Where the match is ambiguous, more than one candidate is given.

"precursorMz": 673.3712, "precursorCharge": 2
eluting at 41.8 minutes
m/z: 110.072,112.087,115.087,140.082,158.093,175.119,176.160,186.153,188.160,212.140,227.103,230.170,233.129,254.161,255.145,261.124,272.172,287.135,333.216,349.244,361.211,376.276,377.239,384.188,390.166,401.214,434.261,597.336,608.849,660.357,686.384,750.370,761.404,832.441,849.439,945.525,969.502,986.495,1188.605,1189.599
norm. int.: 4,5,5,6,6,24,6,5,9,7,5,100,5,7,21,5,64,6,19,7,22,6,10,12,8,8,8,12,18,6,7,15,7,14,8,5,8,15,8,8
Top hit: [TMT6plex]-FGPETAIPRE
Confidence: high, 99%
Other possibilities: none found
Modified residues: a TMT 6/10/11-plex tag on the N-terminus
Elemental formula: C58[13C]4H97N14[15N]O18
Precursor error: +2.8 ppm
Explained intensity: 39%
Cleavages seen: 6 of 9
Taxon: Mus musculus
Neutral mass: 1344.728 Da
Termini: one end was not made by the enzyme
Fragment matches: imm. R-NH3 = 112.087 | whole tag = 230.170 | y2-NH3 = 287.135 | a1 = 349.244 | b1 = 377.239 | y3-NH3 = 384.188 | y3 = 401.214 | b2 = 434.261 | b4 = 660.357 | y6 = 686.384 | b5 = 761.404 | b6 = 832.441 | b7 = 945.525 | y9 = 969.502

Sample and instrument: The sample material stems from Mus musculus. Conditions of this sample: strain: C57BL/6 background; material: tibialis anterior muscle; health: mixed: healthy and Duchenne muscular dystrophy models; time: 16 weeks of age; multiplexed genotypes: wild type, mdx, mdx52 (3 mice each); fraction: IEF fraction 53. Protease used: trypsin. The instrument was Q Exactive, and the fragmentation method was HCD.